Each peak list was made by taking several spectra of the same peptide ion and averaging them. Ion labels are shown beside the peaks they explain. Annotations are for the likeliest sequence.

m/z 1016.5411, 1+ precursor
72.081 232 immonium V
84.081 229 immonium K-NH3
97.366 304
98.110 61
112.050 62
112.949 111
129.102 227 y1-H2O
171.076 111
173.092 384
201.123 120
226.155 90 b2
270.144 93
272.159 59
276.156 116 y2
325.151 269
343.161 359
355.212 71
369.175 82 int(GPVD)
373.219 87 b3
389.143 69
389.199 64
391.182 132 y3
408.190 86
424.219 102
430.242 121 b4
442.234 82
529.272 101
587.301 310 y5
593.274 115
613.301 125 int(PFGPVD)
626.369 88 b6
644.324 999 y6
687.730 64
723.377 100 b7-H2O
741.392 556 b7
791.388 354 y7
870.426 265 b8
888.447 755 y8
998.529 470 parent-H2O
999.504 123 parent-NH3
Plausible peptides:
  KPFGPVDEK (prob. 99%)
Calculated monoisotopic mass: 1015.5338 Da | Matched intensity: 67% | Bond coverage: 7 of 8 | Species: Escherichia coli

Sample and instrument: Taxonomy: Escherichia coli. Fragmented using HCD.